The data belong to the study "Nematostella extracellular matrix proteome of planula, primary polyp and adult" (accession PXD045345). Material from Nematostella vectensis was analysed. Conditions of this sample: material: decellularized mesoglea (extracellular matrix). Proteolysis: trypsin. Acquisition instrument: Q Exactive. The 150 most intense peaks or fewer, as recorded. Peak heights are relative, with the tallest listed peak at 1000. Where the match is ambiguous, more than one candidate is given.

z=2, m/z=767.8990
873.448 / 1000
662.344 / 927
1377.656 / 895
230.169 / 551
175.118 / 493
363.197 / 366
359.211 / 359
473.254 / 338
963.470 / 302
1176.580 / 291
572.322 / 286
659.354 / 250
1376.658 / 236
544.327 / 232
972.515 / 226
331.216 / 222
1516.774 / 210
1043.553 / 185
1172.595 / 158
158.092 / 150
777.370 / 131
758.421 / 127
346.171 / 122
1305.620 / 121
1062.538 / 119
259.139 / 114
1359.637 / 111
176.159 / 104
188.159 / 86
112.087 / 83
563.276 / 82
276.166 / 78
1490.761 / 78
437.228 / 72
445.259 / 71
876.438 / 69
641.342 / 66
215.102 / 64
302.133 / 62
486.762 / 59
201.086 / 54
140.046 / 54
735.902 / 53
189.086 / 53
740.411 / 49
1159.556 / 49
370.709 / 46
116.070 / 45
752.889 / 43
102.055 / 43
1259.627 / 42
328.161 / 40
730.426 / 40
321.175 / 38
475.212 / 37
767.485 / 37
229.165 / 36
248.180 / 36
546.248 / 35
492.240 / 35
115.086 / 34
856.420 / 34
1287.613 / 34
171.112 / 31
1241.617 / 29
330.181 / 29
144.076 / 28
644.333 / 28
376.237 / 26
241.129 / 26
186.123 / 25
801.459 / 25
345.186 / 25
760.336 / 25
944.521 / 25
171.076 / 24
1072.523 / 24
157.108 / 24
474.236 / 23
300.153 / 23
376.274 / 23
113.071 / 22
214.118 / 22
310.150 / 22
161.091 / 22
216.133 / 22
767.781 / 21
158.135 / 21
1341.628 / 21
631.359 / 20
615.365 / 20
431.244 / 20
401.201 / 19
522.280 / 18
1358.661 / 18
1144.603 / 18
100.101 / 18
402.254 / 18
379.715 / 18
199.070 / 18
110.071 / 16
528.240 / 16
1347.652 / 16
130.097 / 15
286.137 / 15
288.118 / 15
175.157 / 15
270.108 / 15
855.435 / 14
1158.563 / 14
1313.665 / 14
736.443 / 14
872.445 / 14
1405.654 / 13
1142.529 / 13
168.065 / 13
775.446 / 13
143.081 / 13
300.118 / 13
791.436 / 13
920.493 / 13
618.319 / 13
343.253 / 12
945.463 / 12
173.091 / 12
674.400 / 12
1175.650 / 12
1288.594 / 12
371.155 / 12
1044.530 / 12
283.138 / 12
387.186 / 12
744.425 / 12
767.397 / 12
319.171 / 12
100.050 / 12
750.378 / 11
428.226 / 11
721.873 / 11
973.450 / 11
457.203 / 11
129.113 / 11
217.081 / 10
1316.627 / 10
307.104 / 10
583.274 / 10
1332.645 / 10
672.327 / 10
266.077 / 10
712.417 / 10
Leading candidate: [TMT6plex]-ENVSVDVAESTR
Confidence: 0.99
Molecular formula: C60[13C]4H108N17[15N]O25 | Precursor mass error: -0.2 ppm | Cleavages seen: 11 of 11 | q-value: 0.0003 | Source protein: Triosephosphate isomerase (NEMVEDRAFT_v1g166299, A7S4D2) | Residues: 193-204 | Observed mass: 1533.783 Da
Peaks accounted for: 102.055 immonium E; 112.087 immonium R-NH3; 129.113 immonium R; 157.108 y1-H2O; 158.092 y1-NH3; 161.091 internal-ST-CO; 171.076 internal-ST-H2O; 171.112 internal-VA; 173.091 internal-AE-CO; 175.118 y1; 186.123 internal-NV-CO; 189.086 internal-ST; 199.070 internal-ES-H2O; 201.086 internal-AE; 214.118 internal-NV; 215.102 internal-VD; 217.081 internal-ES; 230.169 whole tag; 259.139 y2-NH3; 270.108 internal-AES-H2O; 276.166 y2; 286.137 internal-DVA; 288.118 internal-AES; 300.153 internal-VAE; 302.133 internal-SVD; 331.216 a1; 345.186 y3-H2O; 346.171 y3-NH3; 359.211 b1; 363.197 y3; 387.186 internal-VAES; 401.201 internal-VSVD; 445.259 a2; 473.254 b2; 475.212 y4-NH3; 492.240 y4; 544.327 a3; 546.248 y5-NH3; 563.276 y5; 572.322 b3; 631.359 a4; 641.342 b4-H2O; 644.333 y6-H2O; 659.354 b4; 662.344 y6; 730.426 a5; 740.411 b5-H2O; 758.421 b5; 777.370 y7; 855.435 b6-H2O; 856.420 b6-NH3; 873.448 b6; 876.438 y8; 944.521 a7; 945.463 y9-H2O; 963.470 y9; 972.515 b7; 1043.553 b8; 1044.530 y10-H2O; 1062.538 y10; 1144.603 a9; 1158.563 y11-H2O; 1159.556 y11-NH3; 1172.595 b9; 1176.580 y11; 1241.617 b10-H2O; 1259.627 b10